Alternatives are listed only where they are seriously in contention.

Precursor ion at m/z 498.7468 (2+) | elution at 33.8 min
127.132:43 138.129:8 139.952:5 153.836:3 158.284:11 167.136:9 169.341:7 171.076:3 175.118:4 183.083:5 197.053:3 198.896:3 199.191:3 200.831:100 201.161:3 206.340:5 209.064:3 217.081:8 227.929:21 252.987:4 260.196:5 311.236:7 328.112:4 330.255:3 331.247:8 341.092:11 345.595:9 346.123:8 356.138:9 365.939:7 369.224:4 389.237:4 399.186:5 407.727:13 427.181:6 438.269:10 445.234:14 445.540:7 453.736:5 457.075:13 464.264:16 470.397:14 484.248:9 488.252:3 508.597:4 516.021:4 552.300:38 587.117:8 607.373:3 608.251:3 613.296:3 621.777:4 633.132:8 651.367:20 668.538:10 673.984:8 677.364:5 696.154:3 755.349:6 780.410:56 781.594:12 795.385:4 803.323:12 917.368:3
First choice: TDEVYQ[+0.9840]LK
Reliability: very high
Other possibilities: none in contention
Mods: deamidation on Q6
Mass error: -2.1 ppm
Share of listed intensity explained: 23%
Cleavages seen: 5 of 7
From protein: Peptidase M24 domain-containing protein (101746307, A0A8R2AWE7)
Residues: 246-253
Protein's organism: Bombyx mori
Measured neutral mass: 995.479 Da
Stretches of unproven order: T1-D2, L7-K8
Peak assignments:
y2 260.20
y3 389.24
y4 552.30
y5 651.37
y6 780.41
b2 217.08
b3 346.12
b5 608.25
b3-H2O 328.11
b4-H2O 427.18

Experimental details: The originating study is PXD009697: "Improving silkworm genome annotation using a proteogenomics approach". The sample material stems from Bombyx mori. Protease for the digest: trypsin. Instrument used: LTQ Orbitrap.